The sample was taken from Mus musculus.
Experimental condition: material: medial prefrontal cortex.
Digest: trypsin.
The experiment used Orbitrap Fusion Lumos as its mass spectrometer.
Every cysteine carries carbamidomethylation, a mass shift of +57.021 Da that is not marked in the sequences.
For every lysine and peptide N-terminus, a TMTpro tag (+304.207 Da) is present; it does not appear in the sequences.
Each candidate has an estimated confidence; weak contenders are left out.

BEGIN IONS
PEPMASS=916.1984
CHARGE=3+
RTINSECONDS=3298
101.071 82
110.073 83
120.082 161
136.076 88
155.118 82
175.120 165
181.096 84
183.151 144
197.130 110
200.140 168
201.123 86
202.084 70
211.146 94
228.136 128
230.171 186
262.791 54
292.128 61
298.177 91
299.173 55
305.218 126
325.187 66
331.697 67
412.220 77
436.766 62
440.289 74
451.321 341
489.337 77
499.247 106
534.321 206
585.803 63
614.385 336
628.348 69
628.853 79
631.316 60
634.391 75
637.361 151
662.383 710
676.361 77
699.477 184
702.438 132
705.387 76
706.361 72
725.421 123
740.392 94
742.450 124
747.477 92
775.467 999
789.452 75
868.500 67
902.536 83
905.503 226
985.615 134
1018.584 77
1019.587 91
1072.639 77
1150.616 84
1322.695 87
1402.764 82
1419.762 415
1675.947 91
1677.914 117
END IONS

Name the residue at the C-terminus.
It is lysine (K).

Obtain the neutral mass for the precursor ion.
2745.573 Da, which is the difference m/z − 1.00728 multiplied by 3.

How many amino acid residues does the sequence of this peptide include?
Its length is 19 residues.

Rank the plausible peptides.
* SAAQLPLSNSLQLTLYQYK | 0.99

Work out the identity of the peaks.
775.467 is b5 | 662.383 is b4 | 451.321 is y1 | 614.385 is y2 | 905.503 is y4 | 534.321 is b3 | 183.151 is internal LP-CO | 985.615 is b7 | 305.218 is whole tag | 742.450 is y3 | 725.421 is y3-NH3 | 211.146 is internal LP | 1019.587 is y5 isotope | 298.177 is internal PLS | 136.076 is imm. Y | 201.123 is internal LS | 101.071 is imm. Q | 412.220 is internal PLSN | 1072.639 is b8 | 1018.584 is y5 | 634.391 is a4 | 202.084 is internal SN | 292.128 is internal YQ

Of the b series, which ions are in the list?
b3, b4, b5, b7 and b8.

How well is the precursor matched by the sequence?
Referenced to the computed m/z of 916.1927, the error is +6.2 ppm.